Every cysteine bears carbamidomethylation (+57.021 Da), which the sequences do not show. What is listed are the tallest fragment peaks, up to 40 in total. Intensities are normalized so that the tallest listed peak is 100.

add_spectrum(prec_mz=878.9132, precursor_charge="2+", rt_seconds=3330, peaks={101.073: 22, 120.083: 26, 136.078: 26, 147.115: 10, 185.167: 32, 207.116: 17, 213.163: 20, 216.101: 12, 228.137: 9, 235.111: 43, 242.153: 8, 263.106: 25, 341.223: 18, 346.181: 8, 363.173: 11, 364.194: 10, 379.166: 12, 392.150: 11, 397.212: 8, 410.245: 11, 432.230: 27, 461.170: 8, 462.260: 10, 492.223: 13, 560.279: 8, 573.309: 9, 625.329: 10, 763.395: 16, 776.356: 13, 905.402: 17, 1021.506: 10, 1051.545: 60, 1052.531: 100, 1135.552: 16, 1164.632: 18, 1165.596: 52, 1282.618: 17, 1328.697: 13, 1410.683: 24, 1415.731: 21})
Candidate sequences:
* FDESLIFESEYSYK 0.99
Elemental formula: C82H113N15O28 | Calculated mass: 1755.7879 Da | Cleavages seen: 7 of 13 | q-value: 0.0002 | Source protein: Catabolite control protein A (ccpA, A0AAW9K3S8) | Residues: 214-227
Labelled peaks: 147.12 = y1, 397.21 = y3, 560.28 = y4, 776.36 = y6, 905.40 = y7, 263.11 = b2, 392.15 = b3, 461.17 = b4-H2O, 235.11 = a2, 120.08 = Imm-F, 136.08 = Imm-Y
Likely interfering peptide: IVQSYLPSEIYSLDK (2+, m/z 877.98): 213.16 = b2, 341.22 = b3, 462.26 = y4, 625.33 = y5, 1051.55 = y9, 1164.63 = y10

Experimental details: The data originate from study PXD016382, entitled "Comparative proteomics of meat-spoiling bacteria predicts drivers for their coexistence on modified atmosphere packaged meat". Sample details: material: bacterial cells; medium: meat simulation medium; time: exponential growth phase. Digest: trypsin. Note that the data were acquired on Q Exactive HF-X with HCD fragmentation.